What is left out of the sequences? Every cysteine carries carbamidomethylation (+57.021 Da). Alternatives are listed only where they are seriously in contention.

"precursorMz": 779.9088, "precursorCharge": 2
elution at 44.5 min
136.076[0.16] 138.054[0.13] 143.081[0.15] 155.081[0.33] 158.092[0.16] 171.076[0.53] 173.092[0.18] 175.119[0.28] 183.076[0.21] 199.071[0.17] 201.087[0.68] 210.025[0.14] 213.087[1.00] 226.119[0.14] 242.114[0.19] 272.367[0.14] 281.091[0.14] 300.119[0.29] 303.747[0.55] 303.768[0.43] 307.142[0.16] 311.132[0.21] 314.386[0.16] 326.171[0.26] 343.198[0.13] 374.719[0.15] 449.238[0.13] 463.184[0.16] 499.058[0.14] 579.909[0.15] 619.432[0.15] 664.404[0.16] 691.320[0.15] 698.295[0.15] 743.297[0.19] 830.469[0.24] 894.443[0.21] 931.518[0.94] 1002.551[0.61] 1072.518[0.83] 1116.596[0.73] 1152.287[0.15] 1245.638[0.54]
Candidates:
1) EAIENATTNVEVLR - confident
Chemical formula: C65H111N19O25; Precursor error: +2.0 ppm; Intensity explained: 36%; Bond coverage: 7 of 13; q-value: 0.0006; Protein match: Charged multivesicular body protein 4A (CHMP4A, F6XYB5); Protein positions: 143-156; Stretches of unproven order: E1-A2, T8-L13
Fragment ions:
158.092  y1-NH3
173.092  a2
175.119  y1
183.076  b2-H2O
201.087  b2
830.469  y7
931.518  y8
1002.551  y9
1116.596  y10
1245.638  y11

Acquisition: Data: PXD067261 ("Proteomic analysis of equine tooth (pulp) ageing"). This sample is of Equus caballus origin. Experimental condition: material: dental pulp of cheek tooth; extract: guanidine hydrochloride extract. enzyme=trypsin. Spectra from Q Exactive HF.